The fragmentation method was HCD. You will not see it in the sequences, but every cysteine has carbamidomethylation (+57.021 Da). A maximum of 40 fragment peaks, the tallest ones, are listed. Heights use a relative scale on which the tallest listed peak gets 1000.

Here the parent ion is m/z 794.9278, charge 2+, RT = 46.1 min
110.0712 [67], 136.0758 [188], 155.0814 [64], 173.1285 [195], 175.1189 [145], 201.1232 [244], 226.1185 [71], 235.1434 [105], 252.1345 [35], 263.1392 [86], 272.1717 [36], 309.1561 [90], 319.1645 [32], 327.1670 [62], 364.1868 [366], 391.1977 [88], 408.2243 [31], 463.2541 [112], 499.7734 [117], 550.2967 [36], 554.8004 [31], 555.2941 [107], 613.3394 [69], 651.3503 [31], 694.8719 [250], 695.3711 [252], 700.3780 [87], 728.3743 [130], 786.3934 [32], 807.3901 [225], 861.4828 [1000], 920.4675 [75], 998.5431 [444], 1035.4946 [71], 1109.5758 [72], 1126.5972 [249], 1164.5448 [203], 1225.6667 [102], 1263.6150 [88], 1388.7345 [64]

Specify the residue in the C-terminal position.
It is arginine (R).

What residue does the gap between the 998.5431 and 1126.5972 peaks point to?
The match is glutamine (Q): gap 128.0541, residue mass 128.0586.

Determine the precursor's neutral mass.
1587.841 Da, calculated as (m/z − 1.00728) × 2.

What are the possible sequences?
TVYVQHPITFLDR
ID confidence: very high

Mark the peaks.
H immonium = 110.07 | Y immonium = 136.08 | a2 = 173.13 | y1 = 175.12 | b2 = 201.12 | internal VY-CO = 235.14 | internal VY = 263.14 | b3 = 364.19 | internal YVQ = 391.20 | b4 = 463.25 | y8²⁺ = 499.77 | y4 = 550.30 | y9-H2O²⁺ = 554.80 | y9-NH3²⁺ = 555.29 | y10²⁺ = 613.34 | y5 = 651.35 | y11²⁺ = 694.87 | y11²⁺+i = 695.37 | a6 = 700.38 | b6 = 728.37 | y7 = 861.48 | y8 = 998.54 | y9-NH3 = 1109.58 | y9 = 1126.60 | y10 = 1225.67 | y11 = 1388.73

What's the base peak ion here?
The ion at m/z 861.4828 is y7, corresponding to the last 7 residues (PITFLDR), charge 1+.

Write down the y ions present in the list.
y1, y4, y5, y7, y8, y9, y10 and y11.